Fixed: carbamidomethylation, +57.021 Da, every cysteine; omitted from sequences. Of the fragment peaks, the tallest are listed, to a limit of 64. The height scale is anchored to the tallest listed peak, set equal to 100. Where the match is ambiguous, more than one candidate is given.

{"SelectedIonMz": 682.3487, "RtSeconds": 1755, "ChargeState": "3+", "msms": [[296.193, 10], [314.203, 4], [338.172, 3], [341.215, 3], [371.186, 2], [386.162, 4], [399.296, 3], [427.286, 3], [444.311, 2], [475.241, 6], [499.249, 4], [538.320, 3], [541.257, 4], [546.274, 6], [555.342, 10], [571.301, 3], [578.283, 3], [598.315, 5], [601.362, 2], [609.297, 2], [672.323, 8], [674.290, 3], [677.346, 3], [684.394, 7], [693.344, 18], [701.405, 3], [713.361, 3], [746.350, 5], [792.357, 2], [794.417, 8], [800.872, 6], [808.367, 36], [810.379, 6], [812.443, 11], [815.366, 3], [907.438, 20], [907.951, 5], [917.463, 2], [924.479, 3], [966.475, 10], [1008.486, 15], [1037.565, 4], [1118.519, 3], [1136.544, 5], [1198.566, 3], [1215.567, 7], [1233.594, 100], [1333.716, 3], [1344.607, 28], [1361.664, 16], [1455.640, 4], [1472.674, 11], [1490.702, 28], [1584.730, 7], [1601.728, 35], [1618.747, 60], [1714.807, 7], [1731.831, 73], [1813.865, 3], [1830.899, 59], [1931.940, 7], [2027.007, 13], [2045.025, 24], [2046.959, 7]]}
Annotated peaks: b3-H2O+ = 296.193, b3+ = 314.203, internal-VLQ = 341.215, internal-QEQ = 386.162, a4+ = 399.296, b4+ = 427.286, y3+ = 475.241, internal-LQEQ = 499.249, b5-NH3+ = 538.320, internal-PQTVD = 541.257, y4+ = 546.274, b5+ = 555.342, y11-H2O++ = 672.323, b6+ = 684.394, y5+ = 693.344, y13-H2O++ = 800.872, y6+ = 808.367, b7+ = 812.443, y7+ = 907.438, y16++ = 966.475, y8+ = 1008.486, b9+ = 1037.565, y9-H2O+ = 1118.519, y9+ = 1136.544, y10-H2O+ = 1215.567, y10+ = 1233.594, y11-NH3+ = 1344.607, y11+ = 1361.664, y12-H2O+ = 1472.674, y12+ = 1490.702, y13-NH3+ = 1601.728, y13+ = 1618.747, y14-NH3+ = 1714.807, y14+ = 1731.831, y15-NH3+ = 1813.865, y15+ = 1830.899, y16+ = 1931.940, prec+ = 2045.025
Possible identities:
1. LTVLQEQPQTVDFAHYR	firm
Mods: none; Calculated monoisotopic mass: 2044.0378 Da; Precursor error: -6.6 ppm; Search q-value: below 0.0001; Organism: Periconia digitata; Order not shown by the fragments: H15-R17

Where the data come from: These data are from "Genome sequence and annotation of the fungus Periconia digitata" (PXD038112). The sample under study is from Periconia digitata. Mycelium ground in liquid nitrogen, sequential Tris/NaCl/urea/guanidine extraction, reduction, alkylation, trypsin digestion, C18 cleanup; nanoUHPLC timsTOF Pro PASEF DDA, Aurora C18 column, 57 min gradient. Experimental condition: strain: Y3 (CNCM I-4278); material: mycelium. The protease here was trypsin. Instrument | timsTOF Pro.